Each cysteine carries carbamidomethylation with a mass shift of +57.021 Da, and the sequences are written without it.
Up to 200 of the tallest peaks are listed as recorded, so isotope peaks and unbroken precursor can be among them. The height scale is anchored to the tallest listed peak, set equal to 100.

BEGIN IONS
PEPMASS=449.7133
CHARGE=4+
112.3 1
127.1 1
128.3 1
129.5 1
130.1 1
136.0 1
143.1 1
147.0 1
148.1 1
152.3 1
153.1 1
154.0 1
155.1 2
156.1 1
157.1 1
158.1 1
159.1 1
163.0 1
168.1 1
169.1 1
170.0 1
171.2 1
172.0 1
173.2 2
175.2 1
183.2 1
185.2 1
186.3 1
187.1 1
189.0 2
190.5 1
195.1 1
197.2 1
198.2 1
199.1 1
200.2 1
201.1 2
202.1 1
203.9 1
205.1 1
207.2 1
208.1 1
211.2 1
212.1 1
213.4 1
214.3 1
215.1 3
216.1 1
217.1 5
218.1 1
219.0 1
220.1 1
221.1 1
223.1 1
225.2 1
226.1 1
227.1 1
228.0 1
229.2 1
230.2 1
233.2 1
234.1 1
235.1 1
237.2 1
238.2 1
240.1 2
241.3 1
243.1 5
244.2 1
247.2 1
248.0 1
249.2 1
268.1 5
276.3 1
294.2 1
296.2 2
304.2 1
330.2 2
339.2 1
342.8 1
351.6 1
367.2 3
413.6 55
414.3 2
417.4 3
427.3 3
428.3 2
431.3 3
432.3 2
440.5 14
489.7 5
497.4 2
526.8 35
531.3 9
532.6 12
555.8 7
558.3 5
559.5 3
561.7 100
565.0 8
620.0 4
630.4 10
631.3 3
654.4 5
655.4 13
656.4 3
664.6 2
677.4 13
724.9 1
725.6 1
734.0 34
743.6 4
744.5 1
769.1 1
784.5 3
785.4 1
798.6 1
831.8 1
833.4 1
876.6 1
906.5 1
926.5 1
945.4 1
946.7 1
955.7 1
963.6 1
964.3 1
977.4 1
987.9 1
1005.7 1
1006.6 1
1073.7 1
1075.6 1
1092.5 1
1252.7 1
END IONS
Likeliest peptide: ISELDFKENECHFK, 99%
Molecular formula: C79H118N20O26S | Precursor mass error: -0.3 ppm | Matched intensity: 65% | Backbone bonds with an ion: 7 of 13 | Protein: tRNA pseudouridine synthase B (truB, A6QGH0) | Species: Staphylococcus aureus | Residues the ladder does not order: F6-K7, E8-C11, H12-K14
What each peak is: y13+++ 561.7, y9+++ 413.6, y12-H2O+++ 526.8, y11++ 734.0, y10++ 677.4, y12+++ 532.6, b5 558.3, y11+++ 489.7, y9++ 620.0, y3 431.3, b7++ 417.4, y3-NH3 414.3, b2 201.1

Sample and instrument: The analysed material came from Staphylococcus aureus subsp. aureus str. Newman. Recorded for this sample: strain: Newman; material: cells; medium: chemically defined medium without methionine; treatment: methionine addition after methionine deprivation; dose: 10 mM methionine. For digestion, trypsin was used. The fragment scans are low resolution (about ±0.5 m/z).